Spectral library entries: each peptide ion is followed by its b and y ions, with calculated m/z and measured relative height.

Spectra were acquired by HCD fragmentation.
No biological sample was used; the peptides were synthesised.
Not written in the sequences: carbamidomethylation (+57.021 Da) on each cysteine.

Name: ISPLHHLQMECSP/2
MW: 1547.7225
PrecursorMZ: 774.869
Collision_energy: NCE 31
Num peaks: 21
116.071 99 y1
201.123 42 b2
203.103 100 y2
363.133 16 y3
463.764 36 b8++
529.284 28 b9++
548.319 16 b5
593.805 74 b10++
673.821 21 b11++
674.810 13 y11++
685.378 42 b6
717.337 19 b12++
798.462 50 b7
926.521 56 b8
1001.418 9 y8
1057.561 32 b9
1138.477 12 y9
1186.604 59 b10
1346.634 21 b11
1348.614 11 y11
1433.666 9 b12

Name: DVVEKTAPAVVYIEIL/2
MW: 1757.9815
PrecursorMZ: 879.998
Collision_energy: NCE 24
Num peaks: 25
132.102 5 y1
215.103 4 b2
245.186 19 y2
314.171 4 b3
374.229 9 y3
443.214 4 b4
487.313 4 y4
505.779 15 b10++
555.314 77 b11++
571.309 3 b5
636.845 100 b12++
650.376 9 y5
672.356 3 b6
693.387 75 b13++
743.393 21 b7
757.909 57 b14++
814.451 10 b15++
840.446 1 b8
911.483 4 b9
1010.552 25 b10
1016.603 5 y9
1109.620 46 b11
1272.683 12 b12
1385.767 5 b13
1514.810 2 b14

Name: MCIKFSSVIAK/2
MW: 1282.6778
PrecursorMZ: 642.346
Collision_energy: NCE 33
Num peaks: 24
147.113 53 y1
218.150 64 y2
292.078 100 b2
331.234 20 y3
405.162 19 b3
427.699 1 b7++
430.302 3 y4
440.269 6 y8++
496.811 5 y9++
517.334 6 y5
533.257 4 b4
533.775 1 b9++
576.826 35 y10++
604.366 20 y6
680.326 8 b5
751.435 54 y7
767.358 5 b6
854.390 8 b7
879.530 46 y8
953.458 27 b8
992.614 28 y9
1066.542 8 b9
1137.579 4 b10
1152.645 6 y10

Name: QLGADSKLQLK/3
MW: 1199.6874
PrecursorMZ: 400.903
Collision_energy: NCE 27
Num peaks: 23
147.113 13 y1
242.150 8 b2
251.173 1 y4++
260.197 10 y2
299.171 1 b3
315.221 4 y5++
350.685 1 b7++
358.737 65 y6++
388.255 6 y3
416.250 23 y7++
451.769 10 y8++
480.280 100 y9++
485.235 1 b5
501.340 35 y4
527.798 2 b10++
536.822 7 y10++
629.434 5 y5
700.362 3 b7
716.466 8 y6
813.446 4 b8
831.493 8 y7
902.531 1 y8
959.552 1 y9

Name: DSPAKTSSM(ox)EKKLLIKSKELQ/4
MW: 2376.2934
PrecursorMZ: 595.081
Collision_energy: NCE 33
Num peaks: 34
147.076 100 y1
203.066 44 b2
260.160 16 y2
300.119 3 b3
366.716 12 y6++
371.156 3 b4
389.203 2 y3
423.258 6 y7++
443.294 2 y11+++
479.800 3 y8++
517.298 7 y4
535.320 3 y13+++
536.342 4 y9++
564.331 4 y14+++
591.997 4 b16+++
593.341 5 y15+++
600.390 6 y10++
604.330 46 y5
627.024 16 y16+++
669.722 21 y17+++
693.401 25 y18+++
710.361 4 b13++
725.752 56 y19+++
728.958 5 y12++
732.425 31 y6
744.415 10 b20+++
766.903 4 b14++
823.445 3 b15++
845.509 10 y7
889.508 5 y15++
940.032 10 y16++
958.593 4 y8
1004.080 3 y17++
1071.677 2 y9

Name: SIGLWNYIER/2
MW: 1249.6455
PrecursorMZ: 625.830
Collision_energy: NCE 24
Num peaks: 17
175.119 7 y1
201.123 35 b2
258.145 48 b3
304.162 8 y2
371.229 13 b4
417.246 7 y3
440.719 16 y6++
497.261 5 y7++
525.772 7 y8++
557.308 5 b5
580.309 12 y4
582.314 4 y9++
671.351 2 b6
694.352 38 y5
880.431 88 y6
993.515 29 y7
1050.537 100 y8

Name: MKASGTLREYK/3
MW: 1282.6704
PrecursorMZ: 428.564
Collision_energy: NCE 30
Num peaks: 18
147.113 26 y1
260.143 7 b2
310.176 25 y2
331.180 4 b3
405.229 2 y6++
423.237 2 b8++
433.740 14 y7++
439.219 2 y3
477.256 36 y8++
487.758 5 b9++
512.775 100 y9++
576.822 52 y10++
595.320 14 y4
708.404 6 y5
809.452 3 y6
866.473 14 y7
953.505 14 y8
1024.542 10 y9

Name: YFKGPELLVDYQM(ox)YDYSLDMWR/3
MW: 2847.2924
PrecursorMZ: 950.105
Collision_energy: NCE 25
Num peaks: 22
175.119 43 y1
581.811 22 b10++
607.266 37 y4
698.289 17 y10++
720.350 29 y5
722.351 18 b6
762.318 21 y11++
807.382 77 y6
835.435 40 b7
939.935 25 b15++
948.519 60 b8
950.898 23 y14++
970.445 51 y7
1047.587 53 b9
1085.472 82 y8
1162.614 53 b10
1248.535 100 y9
1269.588 20 y20++
1325.678 25 b11
1395.571 80 y10
1453.736 17 b12
1801.720 18 y13